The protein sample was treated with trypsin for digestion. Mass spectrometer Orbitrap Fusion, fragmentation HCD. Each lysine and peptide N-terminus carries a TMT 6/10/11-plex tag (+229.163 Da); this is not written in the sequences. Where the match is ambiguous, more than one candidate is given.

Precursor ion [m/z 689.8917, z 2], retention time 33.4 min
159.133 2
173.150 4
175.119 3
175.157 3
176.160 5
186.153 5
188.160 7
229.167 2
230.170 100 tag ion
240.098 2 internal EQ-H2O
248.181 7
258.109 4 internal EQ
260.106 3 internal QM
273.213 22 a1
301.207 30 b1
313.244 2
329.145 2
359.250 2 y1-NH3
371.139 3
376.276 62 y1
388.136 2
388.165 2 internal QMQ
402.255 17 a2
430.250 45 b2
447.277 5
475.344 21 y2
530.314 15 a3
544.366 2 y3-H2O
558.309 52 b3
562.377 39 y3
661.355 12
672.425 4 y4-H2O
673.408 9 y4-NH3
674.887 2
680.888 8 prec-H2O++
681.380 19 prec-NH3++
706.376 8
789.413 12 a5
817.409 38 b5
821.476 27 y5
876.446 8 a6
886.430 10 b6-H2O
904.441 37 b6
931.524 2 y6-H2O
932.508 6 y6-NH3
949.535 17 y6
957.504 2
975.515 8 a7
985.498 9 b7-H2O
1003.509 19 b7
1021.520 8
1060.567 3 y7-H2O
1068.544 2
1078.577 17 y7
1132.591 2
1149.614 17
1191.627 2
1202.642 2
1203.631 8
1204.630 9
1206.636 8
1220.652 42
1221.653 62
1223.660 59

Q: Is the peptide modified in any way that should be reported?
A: No modification to report.

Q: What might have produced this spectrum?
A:
#1 AEQMQSVK, 0.99

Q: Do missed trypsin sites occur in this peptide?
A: Zero missed sites.